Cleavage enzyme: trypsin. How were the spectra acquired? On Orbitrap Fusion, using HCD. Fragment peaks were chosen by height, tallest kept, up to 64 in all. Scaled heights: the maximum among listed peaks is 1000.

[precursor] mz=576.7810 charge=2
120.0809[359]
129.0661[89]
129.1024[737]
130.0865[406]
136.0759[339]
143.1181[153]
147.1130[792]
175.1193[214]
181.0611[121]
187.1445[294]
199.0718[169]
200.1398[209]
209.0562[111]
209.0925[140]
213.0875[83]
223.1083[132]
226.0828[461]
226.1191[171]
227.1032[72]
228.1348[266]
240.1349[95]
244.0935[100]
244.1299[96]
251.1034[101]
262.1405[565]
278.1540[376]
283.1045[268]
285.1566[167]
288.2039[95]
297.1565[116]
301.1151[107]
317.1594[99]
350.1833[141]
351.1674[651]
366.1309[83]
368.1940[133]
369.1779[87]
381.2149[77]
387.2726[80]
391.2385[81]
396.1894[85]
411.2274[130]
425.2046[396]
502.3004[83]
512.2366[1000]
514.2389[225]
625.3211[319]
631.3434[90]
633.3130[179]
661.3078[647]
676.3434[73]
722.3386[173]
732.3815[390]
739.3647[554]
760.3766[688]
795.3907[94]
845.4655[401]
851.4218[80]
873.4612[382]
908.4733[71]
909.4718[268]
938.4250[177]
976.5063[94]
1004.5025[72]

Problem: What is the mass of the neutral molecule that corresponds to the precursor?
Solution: M = (m/z − 1.00728) × 2 = 1151.547 Da.

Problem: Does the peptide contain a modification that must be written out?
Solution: None.

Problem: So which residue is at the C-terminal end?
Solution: K, lysine.

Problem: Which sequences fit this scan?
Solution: ENGLNISYDK
Confidence: 99%

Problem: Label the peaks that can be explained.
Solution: {"129.1024": "y1-H2O", "130.0865": "y1-NH3", "136.0759": "imm(Y)", "147.1130": "y1", "226.0828": "b2-H2O", "244.0935": "b2", "244.1299": "y2-H2O", "262.1405": "y2", "283.1045": "b3-H2O", "285.1566": "int. NGL", "301.1151": "b3", "366.1309": "int. SYD", "396.1894": "b4-H2O", "425.2046": "y3", "512.2366": "y4", "625.3211": "y5", "722.3386": "y6-NH3", "739.3647": "y6", "909.4718": "y8"}
Apparently also in the isolation window: NRENFVIMK [z=2] - y2 278.1540, y3 391.2385, b4 514.2389, b5 661.3078, b6 760.3766, b7 873.4612, b8 1004.5025